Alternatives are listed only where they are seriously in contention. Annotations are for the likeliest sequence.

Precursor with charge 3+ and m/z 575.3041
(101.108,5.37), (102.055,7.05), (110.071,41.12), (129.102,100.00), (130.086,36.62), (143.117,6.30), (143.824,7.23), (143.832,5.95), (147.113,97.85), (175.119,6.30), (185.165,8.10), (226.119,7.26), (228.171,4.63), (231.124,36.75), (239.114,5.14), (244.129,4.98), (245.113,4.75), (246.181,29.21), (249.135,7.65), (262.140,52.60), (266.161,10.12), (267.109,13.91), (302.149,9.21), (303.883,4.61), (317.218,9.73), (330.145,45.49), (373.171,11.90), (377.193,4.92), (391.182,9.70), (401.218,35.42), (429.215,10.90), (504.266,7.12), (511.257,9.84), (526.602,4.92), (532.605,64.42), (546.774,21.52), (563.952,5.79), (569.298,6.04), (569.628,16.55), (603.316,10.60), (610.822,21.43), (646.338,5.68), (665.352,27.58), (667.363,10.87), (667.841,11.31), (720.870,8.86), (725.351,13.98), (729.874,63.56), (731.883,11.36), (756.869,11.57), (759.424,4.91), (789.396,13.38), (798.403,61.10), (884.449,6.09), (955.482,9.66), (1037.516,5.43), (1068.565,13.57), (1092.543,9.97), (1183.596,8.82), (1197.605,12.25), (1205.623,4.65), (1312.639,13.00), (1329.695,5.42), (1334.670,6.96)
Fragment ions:
* 147.11 = y1 +K
* 262.14 = y2 +D
* 391.18 = y3 +E
* 504.27 = y4 +L
* 646.34 = y6 +AA
* 759.42 = y7 +L
* 1329.70 = y12
* 665.35 = y12^2+
* 729.87 = y13^2+ +E
* 798.40 = y14^2+ +H
* 532.61 = y14^3+
* 266.16 = b2 +KH
* 610.82 = b11^2+
* 667.36 = b12^2+ +L
* 731.88 = b13^2+ +E
* 789.40 = b14^2+ +D
* 129.10 = y1-H2O
* 130.09 = y1-NH3
* 244.13 = y2-H2O
* 245.11 = y2-NH3
* 373.17 = y3-H2O
* 429.22 = y8-NH3^2+
* 720.87 = y13-H2O^2+
* 249.14 = b2-NH3
* 377.19 = b3-H2O
* 101.11 = a1
* 569.30 = p-H2O^3+
* 569.63 = p-NH3^3+
* 239.11 = int(HE-CO)
* 267.11 = int(HE)
* 102.06 = Imm-E
* 110.07 = Imm-H
Top hit: KHEGLERDLAALEDK
Conf.: 0.99
Mods: none
Monoisotopic mass: 1722.8901 Da
Error: +0.2 ppm
Backbone bonds with an ion: 9 of 14
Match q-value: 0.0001
Protein match: Spectrin alpha chain, non-erythrocytic 1 (SPTAN1, Q13813)
Protein's organism: Homo sapiens
Precursor neutral mass: 1722.890 Da

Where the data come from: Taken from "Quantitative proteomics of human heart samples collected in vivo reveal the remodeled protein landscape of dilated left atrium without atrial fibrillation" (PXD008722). The sample was prepared from Homo sapiens. The sample: material: right atrium biopsy; clinical group: mitral valve regurgitation; fraction: 4. The proteins had been digested by trypsin. Tandem mass spectra were obtained on Q Exactive by means of HCD fragmentation.